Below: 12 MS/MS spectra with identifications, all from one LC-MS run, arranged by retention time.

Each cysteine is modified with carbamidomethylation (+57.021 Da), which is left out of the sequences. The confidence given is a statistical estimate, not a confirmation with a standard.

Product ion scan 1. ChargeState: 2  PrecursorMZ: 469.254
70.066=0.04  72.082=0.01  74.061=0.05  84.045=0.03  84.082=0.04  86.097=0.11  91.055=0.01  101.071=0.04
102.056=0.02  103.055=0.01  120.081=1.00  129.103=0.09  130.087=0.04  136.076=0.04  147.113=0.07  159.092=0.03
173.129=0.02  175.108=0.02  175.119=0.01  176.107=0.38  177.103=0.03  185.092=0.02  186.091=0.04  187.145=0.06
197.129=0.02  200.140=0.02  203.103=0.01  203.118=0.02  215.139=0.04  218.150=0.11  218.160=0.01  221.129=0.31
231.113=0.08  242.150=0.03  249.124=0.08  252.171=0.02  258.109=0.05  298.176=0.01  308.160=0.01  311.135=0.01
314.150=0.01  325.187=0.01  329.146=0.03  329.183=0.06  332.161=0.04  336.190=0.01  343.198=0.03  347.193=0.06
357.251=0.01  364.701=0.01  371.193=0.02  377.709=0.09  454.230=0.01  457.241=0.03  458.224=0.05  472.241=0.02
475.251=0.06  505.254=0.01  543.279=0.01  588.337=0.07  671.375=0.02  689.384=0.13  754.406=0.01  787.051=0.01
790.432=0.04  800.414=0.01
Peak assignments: 74.061 -> imm T, 84.045 -> imm E-H2O, 84.082 -> imm K-NH3, 86.097 -> imm L/I, 101.071 -> imm Q, 102.056 -> imm E, 120.081 -> imm F, 129.103 -> y1-H2O, 130.087 -> y1-NH3, 147.113 -> y1, 175.108 -> internal TT-CO, 185.092 -> internal TT-H2O, 187.145 -> internal TL-CO, 197.129 -> internal TL-H2O, 200.140 -> y2-H2O, 203.103 -> internal TT, 215.139 -> internal TL, 218.150 -> y2, 221.129 -> a2, 231.113 -> b2-H2O, 242.150 -> internal LQ, 249.124 -> b2, 258.109 -> internal QE, 311.135 -> internal QEA-H2O, 325.187 -> internal TLQ-H2O, 329.146 -> internal QEA, 329.183 -> y3-H2O, 332.161 -> b3-H2O, 336.190 -> y6-H2O^2, 343.198 -> internal TLQ, 347.193 -> y3, 371.193 -> internal LQE, 457.241 -> y4-H2O, 458.224 -> y4-NH3, 472.241 -> internal TLQE, 475.251 -> y4, 588.337 -> y5, 671.375 -> y6-H2O, 689.384 -> y6, 790.432 -> y7
Sequences that fit:
1) FTTLQEAK [0.99]
Elemental formula: C42H68N10O14
Matched intensity: 77%
Protein's organism: Dicentrarchus labrax

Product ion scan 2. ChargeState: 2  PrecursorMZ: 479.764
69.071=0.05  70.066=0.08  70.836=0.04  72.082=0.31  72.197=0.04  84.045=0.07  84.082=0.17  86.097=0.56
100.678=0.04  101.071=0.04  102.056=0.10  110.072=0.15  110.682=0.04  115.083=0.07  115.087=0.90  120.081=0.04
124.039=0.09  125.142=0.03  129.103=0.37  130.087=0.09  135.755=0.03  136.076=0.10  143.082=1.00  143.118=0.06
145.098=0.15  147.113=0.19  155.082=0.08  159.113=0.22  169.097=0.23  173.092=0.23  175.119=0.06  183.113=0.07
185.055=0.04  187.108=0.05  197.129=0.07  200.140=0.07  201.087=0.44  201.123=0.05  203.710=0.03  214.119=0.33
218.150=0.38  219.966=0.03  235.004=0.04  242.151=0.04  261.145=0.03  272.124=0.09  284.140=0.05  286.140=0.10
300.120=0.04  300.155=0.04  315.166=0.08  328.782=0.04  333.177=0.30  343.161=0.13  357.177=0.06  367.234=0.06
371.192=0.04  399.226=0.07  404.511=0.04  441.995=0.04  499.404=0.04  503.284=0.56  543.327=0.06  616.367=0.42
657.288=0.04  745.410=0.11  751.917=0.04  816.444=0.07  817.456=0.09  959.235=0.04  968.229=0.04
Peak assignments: 72.082 -> imm V, 84.045 -> imm E-H2O, 84.082 -> imm K-NH3, 86.097 -> imm L/I, 102.056 -> imm E, 115.087 -> a2, 129.103 -> y1-H2O, 130.087 -> y1-NH3, 143.082 -> b2, 147.113 -> y1, 200.140 -> y2-H2O, 201.123 -> y2-NH3, 214.119 -> b3, 218.150 -> y2, 242.151 -> internal AAV, 286.140 -> internal AVD, 357.177 -> internal AAVD, 745.410 -> y7, 816.444 -> y8
Sequences that fit:
1) AAAVDEIAAK [0.90]
Elemental formula: C41H71N11O15
Matched intensity: 50%
Protein's organism: Dicentrarchus labrax

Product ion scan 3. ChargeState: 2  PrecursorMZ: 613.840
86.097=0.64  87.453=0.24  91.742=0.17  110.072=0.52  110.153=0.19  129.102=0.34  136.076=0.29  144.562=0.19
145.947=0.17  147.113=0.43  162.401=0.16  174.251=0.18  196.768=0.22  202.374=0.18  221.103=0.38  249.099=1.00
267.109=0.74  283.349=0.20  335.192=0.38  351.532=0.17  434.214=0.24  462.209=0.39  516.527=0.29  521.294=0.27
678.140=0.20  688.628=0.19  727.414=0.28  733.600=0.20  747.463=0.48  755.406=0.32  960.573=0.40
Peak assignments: 86.097 -> imm L/I, 110.072 -> imm H, 129.102 -> y1-H2O, 147.113 -> y1, 249.099 -> b2-H2O, 267.109 -> b2, 335.192 -> y3, 462.209 -> b4-H2O, 521.294 -> y5, 747.463 -> y7, 960.573 -> y9
Sequences that fit:
1) EHNVILSVTSK [0.99]
Elemental formula: C53H91N15O18
Matched intensity: 56%

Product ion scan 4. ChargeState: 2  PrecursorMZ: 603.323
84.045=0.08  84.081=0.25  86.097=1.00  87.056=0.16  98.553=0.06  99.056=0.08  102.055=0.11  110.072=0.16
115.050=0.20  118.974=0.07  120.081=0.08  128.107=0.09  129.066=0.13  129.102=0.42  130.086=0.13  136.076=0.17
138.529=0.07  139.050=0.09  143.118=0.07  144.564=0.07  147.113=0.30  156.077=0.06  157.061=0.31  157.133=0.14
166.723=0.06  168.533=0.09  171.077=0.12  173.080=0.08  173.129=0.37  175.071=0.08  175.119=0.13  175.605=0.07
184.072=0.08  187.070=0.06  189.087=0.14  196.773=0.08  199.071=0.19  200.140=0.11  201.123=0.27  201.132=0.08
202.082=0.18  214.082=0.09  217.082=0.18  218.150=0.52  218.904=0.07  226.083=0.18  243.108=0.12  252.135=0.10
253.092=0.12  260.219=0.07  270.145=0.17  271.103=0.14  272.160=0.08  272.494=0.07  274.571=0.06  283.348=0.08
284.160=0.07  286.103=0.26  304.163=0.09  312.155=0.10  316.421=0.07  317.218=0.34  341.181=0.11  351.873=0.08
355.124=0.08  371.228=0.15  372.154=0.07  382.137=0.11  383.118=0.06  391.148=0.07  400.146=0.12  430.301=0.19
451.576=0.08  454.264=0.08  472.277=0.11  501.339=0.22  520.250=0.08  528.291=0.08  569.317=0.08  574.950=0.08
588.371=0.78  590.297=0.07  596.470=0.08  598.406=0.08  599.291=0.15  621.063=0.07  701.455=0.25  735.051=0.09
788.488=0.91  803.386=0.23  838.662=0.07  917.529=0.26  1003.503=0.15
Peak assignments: 84.045 -> imm E-H2O, 84.081 -> imm K-NH3, 86.097 -> imm L/I, 87.056 -> a2, 102.055 -> imm E, 115.050 -> b2, 129.102 -> y1-H2O, 130.086 -> y1-NH3, 147.113 -> y1, 157.061 -> internal SS-H2O, 175.071 -> internal SS, 184.072 -> b3-H2O, 189.087 -> internal SE-CO, 199.071 -> internal SE-H2O, 200.140 -> y2-H2O, 201.123 -> y2-NH3, 202.082 -> b3, 217.082 -> internal SE, 218.150 -> y2, 271.103 -> b4-H2O, 272.160 -> internal ISA, 317.218 -> y3, 371.228 -> internal SALV, 391.148 -> internal SSES, 400.146 -> b5-H2O, 430.301 -> y4, 501.339 -> y5, 588.371 -> y6, 701.455 -> y7, 788.488 -> y8, 917.529 -> y9
Sequences that fit:
1) GGSSESISALVAK [0.99]
Elemental formula: C50H88N14O20
Matched intensity: 57%

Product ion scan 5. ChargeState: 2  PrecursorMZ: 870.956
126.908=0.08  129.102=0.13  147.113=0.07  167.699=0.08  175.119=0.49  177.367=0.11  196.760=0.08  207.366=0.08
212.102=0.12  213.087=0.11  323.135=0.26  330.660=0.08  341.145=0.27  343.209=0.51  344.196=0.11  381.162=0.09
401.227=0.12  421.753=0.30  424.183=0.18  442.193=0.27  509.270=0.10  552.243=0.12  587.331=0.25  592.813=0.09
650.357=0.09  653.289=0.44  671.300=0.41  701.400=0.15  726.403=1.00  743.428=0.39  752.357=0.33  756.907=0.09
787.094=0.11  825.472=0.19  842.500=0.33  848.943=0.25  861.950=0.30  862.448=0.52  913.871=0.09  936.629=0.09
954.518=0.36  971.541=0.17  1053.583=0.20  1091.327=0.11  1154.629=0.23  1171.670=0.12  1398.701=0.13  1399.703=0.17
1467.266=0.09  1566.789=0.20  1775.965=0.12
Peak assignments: 175.119 -> y1, 213.087 -> b2, 323.135 -> b3-H2O, 341.145 -> b3, 343.209 -> y3, 344.196 -> internal VPF, 401.227 -> internal PFR, 421.753 -> y7^2, 424.183 -> b4-H2O, 442.193 -> b4, 552.243 -> b5-H2O, 650.357 -> y11^2, 653.289 -> b6-H2O, 671.300 -> b6, 726.403 -> y6-NH3, 743.428 -> y6, 752.357 -> b7-H2O, 825.472 -> y7-NH3, 842.500 -> y7, 861.950 -> parent-H2O^2, 862.448 -> parent-NH3^2, 954.518 -> y8-NH3, 971.541 -> y8, 1053.583 -> y9-NH3, 1154.629 -> y10-NH3, 1398.701 -> b12, 1399.703 -> b12 13C, 1566.789 -> b14
Sequences that fit:
1) [Gln->pyro-Glu]-QTQTQTVEVPFRPAR [0.99]
Elemental formula: C76H121N23O24
Matched intensity: 76%

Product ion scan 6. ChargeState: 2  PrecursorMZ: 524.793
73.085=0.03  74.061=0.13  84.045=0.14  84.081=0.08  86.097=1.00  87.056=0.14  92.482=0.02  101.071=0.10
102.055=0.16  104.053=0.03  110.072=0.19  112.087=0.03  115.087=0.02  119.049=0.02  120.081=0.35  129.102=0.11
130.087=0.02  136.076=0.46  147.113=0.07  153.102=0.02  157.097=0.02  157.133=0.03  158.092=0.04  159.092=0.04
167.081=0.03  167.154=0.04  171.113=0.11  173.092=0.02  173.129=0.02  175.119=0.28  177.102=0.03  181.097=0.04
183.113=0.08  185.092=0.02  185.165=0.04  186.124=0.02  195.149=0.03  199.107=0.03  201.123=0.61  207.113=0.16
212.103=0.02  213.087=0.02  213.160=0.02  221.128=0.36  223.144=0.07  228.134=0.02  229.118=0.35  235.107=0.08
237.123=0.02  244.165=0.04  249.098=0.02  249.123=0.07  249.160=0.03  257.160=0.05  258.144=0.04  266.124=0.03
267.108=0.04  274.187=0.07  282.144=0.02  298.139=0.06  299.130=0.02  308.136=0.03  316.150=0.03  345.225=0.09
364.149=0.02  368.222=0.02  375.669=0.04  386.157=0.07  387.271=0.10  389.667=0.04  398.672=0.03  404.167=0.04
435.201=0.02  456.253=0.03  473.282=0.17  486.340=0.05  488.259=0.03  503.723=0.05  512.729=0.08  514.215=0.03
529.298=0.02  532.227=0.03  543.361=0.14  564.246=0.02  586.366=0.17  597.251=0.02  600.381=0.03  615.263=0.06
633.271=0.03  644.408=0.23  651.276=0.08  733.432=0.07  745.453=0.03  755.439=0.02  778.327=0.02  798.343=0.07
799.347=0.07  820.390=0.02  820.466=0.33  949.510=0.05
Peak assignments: 84.045 -> imm E-H2O, 86.097 -> imm L/I, 101.071 -> imm Q, 102.055 -> imm E, 112.087 -> imm R-NH3, 120.081 -> imm F, 158.092 -> y1-NH3, 171.113 -> internal AV, 175.119 -> y1, 201.123 -> a2, 207.113 -> internal SF-CO, 229.118 -> b2, 235.107 -> internal SF, 257.160 -> y2-NH3, 274.187 -> y2, 298.139 -> b3-H2O, 316.150 -> b3, 345.225 -> y3, 364.149 -> internal ESF, 456.253 -> y4-NH3, 473.282 -> y4, 586.366 -> y5, 733.432 -> y6, 820.466 -> y7, 949.510 -> y8
Sequences that fit:
1) VESFLQAVR [0.99]
Elemental formula: C47H77N13O14
Matched intensity: 52%
Protein's organism: Dicentrarchus labrax
Another precursor seems to contribute: EHHQTYLDLNPTTGVIVR (4+), giving 267.108 -> b2, 387.271 -> y3, 404.167 -> b3, 486.340 -> y4, 532.227 -> b4, 543.361 -> y5, 633.271 -> b5, 644.408 -> y6, 745.453 -> y7

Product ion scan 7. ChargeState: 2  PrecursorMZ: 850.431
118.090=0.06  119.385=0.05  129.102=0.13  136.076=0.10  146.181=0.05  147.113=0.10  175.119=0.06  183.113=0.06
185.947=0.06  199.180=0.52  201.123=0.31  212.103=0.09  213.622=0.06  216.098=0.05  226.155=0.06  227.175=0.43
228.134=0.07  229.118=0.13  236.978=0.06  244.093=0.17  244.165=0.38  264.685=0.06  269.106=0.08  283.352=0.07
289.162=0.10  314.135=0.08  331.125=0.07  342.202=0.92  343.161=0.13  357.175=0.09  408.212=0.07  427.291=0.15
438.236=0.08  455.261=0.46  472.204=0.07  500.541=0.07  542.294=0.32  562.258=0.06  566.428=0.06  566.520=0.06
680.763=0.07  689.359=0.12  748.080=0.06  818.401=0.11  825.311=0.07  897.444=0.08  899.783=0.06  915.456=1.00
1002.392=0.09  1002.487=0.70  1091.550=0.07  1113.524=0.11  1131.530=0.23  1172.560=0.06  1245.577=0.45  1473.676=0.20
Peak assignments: 129.102 -> y1-H2O, 147.113 -> y1, 199.180 -> a2, 201.123 -> internal LD-CO, 212.103 -> internal PN, 216.098 -> internal NE-CO, 226.155 -> y2-H2O, 227.175 -> b2, 228.134 -> internal IN, 229.118 -> internal LD, 244.093 -> internal NE, 244.165 -> y2, 314.135 -> internal ESP, 331.125 -> internal NES, 342.202 -> b3, 343.161 -> internal DIN, 357.175 -> internal INE, 438.236 -> y4-NH3, 455.261 -> y4, 472.204 -> internal DINE, 542.294 -> y5, 689.359 -> y6, 818.401 -> y7, 897.444 -> y8-H2O, 915.456 -> y8, 1002.487 -> y9, 1113.524 -> y10-H2O, 1131.530 -> y10, 1473.676 -> y13
Sequences that fit:
1) ILDINESPEFSPNPK [0.99]
Elemental formula: C76H118N18O26
Matched intensity: 76%
Protein's organism: Dicentrarchus labrax

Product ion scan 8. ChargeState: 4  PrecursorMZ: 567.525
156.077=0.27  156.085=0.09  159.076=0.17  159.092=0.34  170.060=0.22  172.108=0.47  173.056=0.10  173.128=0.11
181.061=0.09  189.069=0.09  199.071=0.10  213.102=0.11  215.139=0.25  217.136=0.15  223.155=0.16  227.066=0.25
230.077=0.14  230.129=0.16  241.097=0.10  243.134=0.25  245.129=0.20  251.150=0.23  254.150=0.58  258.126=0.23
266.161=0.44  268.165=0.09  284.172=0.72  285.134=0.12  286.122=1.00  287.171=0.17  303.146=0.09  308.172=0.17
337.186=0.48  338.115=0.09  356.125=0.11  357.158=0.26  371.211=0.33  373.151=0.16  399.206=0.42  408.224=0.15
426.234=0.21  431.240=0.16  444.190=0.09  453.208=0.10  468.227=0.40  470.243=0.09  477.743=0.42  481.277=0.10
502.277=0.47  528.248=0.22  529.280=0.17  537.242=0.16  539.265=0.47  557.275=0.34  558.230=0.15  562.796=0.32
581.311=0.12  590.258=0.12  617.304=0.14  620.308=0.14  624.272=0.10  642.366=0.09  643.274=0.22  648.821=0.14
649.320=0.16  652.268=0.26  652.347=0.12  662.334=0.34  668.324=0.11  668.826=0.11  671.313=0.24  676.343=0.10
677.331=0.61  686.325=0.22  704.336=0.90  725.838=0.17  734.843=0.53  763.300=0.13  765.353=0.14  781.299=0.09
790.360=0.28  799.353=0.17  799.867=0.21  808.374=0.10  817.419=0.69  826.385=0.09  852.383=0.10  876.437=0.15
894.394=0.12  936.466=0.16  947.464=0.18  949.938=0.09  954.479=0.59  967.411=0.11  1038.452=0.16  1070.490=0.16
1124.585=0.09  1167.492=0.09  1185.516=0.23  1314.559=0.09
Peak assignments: 159.076 -> b2, 173.056 -> internal DG, 189.069 -> internal GM, 215.139 -> internal LE-CO, 223.155 -> internal LH-CO, 230.077 -> internal DGG, 243.134 -> internal LE, 251.150 -> internal LH, 254.150 -> b3-H2O, 266.161 -> y2-H2O, 268.165 -> internal LPG, 284.172 -> y2, 285.134 -> internal FH, 286.122 -> internal PGM, 308.172 -> internal GLH, 399.206 -> internal LPGM, 408.224 -> b5-H2O, 426.234 -> b5, 431.240 -> y3, 453.208 -> internal HISD, 477.743 -> y8^2, 502.277 -> y4, 528.248 -> internal PGMLE, 529.280 -> a6, 539.265 -> b6-H2O, 557.275 -> b6, 562.796 -> y10^2, 617.304 -> y5, 620.308 -> y11^2, 643.274 -> internal PGMLED, 648.821 -> y12^2, 649.320 -> y12^2 13C, 652.347 -> b7-H2O, 668.324 -> y13-H2O^2, 668.826 -> y13-H2O^2 13C, 677.331 -> y13^2, 686.325 -> y6-H2O, 704.336 -> y6, 725.838 -> b15^2, 734.843 -> y14^2, 790.360 -> y15-H2O^2, 817.419 -> y7, 936.466 -> y8-H2O, 949.938 -> y18^2, 954.479 -> y8, 1124.585 -> y10
Sequences that fit:
1) ASLPGMLEDGGDGLHISDAFHK [0.99]
Elemental formula: C98H151N27O33S
Matched intensity: 59%
Protein's organism: Dicentrarchus labrax

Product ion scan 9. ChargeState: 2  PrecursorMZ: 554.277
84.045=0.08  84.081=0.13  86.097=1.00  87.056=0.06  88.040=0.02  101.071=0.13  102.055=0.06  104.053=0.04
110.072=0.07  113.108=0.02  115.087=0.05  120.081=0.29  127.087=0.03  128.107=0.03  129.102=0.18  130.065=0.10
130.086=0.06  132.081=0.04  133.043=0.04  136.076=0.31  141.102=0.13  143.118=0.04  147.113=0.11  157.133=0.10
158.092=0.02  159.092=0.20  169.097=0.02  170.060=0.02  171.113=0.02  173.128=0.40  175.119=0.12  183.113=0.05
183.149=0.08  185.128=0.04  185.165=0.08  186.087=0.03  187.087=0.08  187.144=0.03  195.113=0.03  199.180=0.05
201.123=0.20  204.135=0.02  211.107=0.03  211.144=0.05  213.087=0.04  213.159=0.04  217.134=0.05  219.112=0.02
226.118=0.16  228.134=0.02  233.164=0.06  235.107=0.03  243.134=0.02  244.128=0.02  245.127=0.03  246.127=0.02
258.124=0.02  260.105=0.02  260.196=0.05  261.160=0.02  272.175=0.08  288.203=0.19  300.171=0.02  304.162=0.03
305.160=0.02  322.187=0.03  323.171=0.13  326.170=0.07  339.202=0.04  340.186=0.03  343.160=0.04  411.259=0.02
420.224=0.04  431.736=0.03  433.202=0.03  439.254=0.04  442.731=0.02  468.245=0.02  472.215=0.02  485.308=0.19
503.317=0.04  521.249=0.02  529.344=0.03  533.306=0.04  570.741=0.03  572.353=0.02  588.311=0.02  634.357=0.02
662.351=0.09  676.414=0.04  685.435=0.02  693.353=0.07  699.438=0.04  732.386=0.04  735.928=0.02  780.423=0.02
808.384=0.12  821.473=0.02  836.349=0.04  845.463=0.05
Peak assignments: 84.045 -> imm E-H2O, 86.097 -> imm L/I, 88.040 -> imm D, 102.055 -> imm E, 120.081 -> imm F, 158.092 -> y1-NH3, 159.092 -> imm W, 175.119 -> y1, 272.175 -> a2, 300.171 -> b2, 304.162 -> y2, 433.202 -> y3, 693.353 -> y5, 808.384 -> y6
Sequences that fit:
1) LWDFIEER [0.95]
Elemental formula: C52H74N12O15
Matched intensity: 30%
Protein's organism: Dicentrarchus labrax

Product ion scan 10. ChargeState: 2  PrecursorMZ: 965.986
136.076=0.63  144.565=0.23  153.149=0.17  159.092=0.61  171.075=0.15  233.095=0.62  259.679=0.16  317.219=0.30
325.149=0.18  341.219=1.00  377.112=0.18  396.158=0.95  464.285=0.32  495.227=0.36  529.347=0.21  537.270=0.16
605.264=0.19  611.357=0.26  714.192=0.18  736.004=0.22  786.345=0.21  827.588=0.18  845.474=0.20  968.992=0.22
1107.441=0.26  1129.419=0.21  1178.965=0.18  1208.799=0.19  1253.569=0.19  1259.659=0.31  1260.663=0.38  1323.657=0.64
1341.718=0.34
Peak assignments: 136.076 -> imm Y, 233.095 -> b2, 396.158 -> b3, 495.227 -> b4, 845.474 -> y9, 1259.659 -> y13-CH4SO, 1260.663 -> y13-CH4SO 13C, 1323.657 -> y13
Sequences that fit:
1) TMYVIPFSM[Oxidation]GPVGSTLSK [0.90]
Elemental formula: C87H139N19O26S2
Matched intensity: 39%
Protein's organism: Dicentrarchus labrax

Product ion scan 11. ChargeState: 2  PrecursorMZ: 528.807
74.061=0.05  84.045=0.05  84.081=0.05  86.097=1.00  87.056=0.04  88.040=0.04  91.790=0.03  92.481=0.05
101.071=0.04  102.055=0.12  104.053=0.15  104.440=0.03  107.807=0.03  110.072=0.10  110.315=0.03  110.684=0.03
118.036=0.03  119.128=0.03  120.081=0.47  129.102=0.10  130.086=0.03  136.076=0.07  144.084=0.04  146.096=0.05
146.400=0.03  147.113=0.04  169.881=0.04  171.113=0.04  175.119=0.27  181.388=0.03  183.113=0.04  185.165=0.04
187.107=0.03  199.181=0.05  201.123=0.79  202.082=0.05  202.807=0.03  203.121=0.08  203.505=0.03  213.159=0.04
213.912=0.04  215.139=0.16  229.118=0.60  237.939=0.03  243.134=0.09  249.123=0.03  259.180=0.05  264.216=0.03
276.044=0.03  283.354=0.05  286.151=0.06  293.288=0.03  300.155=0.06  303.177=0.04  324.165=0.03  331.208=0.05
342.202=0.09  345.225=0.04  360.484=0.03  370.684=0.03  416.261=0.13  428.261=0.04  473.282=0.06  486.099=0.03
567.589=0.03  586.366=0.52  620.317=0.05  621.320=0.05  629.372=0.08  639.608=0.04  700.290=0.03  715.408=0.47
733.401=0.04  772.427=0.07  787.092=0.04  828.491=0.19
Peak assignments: 84.045 -> imm E-H2O, 86.097 -> imm L/I, 88.040 -> a1, 101.071 -> imm Q, 102.055 -> imm E, 171.113 -> internal GL, 175.119 -> y1, 201.123 -> a2, 215.139 -> internal LE-CO, 229.118 -> b2, 243.134 -> internal LE, 286.151 -> y2-NH3, 300.155 -> internal LEG, 303.177 -> y2, 342.202 -> b3, 416.261 -> y3, 586.366 -> y5, 715.408 -> y6, 828.491 -> y7
Sequences that fit:
1) DLLEGLLQR [0.99]
Elemental formula: C46H81N13O15
Matched intensity: 61%
Another precursor seems to contribute: HSVMMNFLSNMLR (3+), giving 324.165 -> b3, 620.317 -> y5, 700.290 -> b6, 733.401 -> y6

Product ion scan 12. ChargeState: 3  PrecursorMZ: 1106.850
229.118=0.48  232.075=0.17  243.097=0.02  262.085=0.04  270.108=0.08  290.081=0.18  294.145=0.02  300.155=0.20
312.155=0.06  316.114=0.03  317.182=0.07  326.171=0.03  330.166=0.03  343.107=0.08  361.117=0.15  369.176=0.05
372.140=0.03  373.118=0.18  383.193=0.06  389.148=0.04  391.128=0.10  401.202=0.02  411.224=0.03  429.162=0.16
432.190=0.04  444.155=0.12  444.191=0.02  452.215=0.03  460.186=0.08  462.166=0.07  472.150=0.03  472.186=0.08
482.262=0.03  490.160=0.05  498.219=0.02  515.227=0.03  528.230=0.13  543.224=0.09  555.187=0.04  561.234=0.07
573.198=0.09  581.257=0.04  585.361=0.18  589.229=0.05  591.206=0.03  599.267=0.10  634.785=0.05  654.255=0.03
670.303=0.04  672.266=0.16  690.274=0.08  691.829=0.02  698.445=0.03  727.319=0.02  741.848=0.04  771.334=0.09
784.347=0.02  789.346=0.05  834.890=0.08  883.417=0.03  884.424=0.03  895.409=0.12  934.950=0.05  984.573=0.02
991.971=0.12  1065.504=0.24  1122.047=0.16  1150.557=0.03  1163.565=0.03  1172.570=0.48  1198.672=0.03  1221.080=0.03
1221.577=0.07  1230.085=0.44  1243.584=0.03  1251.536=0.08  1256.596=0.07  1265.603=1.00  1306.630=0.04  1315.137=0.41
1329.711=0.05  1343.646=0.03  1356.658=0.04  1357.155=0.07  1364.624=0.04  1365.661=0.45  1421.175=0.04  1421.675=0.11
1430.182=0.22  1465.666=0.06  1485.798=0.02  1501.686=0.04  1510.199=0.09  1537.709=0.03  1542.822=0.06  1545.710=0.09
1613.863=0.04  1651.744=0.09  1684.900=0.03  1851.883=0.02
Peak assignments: 229.118 -> b2, 232.075 -> internal AC, 262.085 -> internal CE-CO, 290.081 -> internal CE, 300.155 -> b3, 312.155 -> internal ETV-H2O, 330.166 -> internal ETV, 343.107 -> internal EAC-H2O, 361.117 -> internal EAC, 373.118 -> internal CET-H2O, 391.128 -> internal CET, 401.202 -> internal ETVA, 432.190 -> a4, 460.186 -> b4, 462.166 -> internal ACET, 490.160 -> internal EACE, 561.234 -> a5, 589.229 -> b5, 634.785 -> y10^2, 672.266 -> b6-H2O, 690.274 -> b6, 741.848 -> y12^2, 771.334 -> b7-H2O, 789.346 -> b7, 834.890 -> y13^2, 884.424 -> y14^2, 895.409 -> y7, 934.950 -> y15^2, 991.971 -> y16^2, 1065.504 -> y17^2, 1122.047 -> y18^2, 1163.565 -> y19-H2O^2, 1172.570 -> y19^2, 1221.080 -> y20-H2O^2, 1221.577 -> y20-NH3^2, 1230.085 -> y20^2, 1251.536 -> y10-NH3, 1256.596 -> y21-H2O^2, 1265.603 -> y21^2, 1306.630 -> y22-NH3^2, 1315.137 -> y22^2, 1356.658 -> y23-H2O^2, 1357.155 -> y23-NH3^2, 1364.624 -> y11-NH3, 1365.661 -> y23^2, 1421.175 -> y24-H2O^2, 1421.675 -> y24-NH3^2, 1430.182 -> y24^2, 1465.666 -> y12-NH3, 1501.686 -> y25-NH3^2, 1510.199 -> y25^2, 1545.710 -> y26^2, 1651.744 -> y13-NH3
Sequences that fit:
1) VEACETVADTLFNTVWTLGCRPYMNSQR [0.99]
Elemental formula: C142H220N40O46S3
Matched intensity: 77%
Protein's organism: Dicentrarchus labrax

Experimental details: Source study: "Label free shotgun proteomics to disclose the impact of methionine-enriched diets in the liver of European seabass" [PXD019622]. Organism(s): Dicentrarchus labrax. European seabass juveniles were fed plant-based diets with four dietary methionine levels (0.77%, 1%, 1.36% and 1.66% w/w; 1% is the reference diet) for 85 days in triplicate tanks. Liver proteomes of three fish per tank (nine per diet) were compared by label-free shotgun proteomics to assess the hepatic response to methionine supplementation. Recorded for this sample: material: liver; time: 85 days of feeding. Protease for the digest: trypsin. The measurements were made on Q Exactive.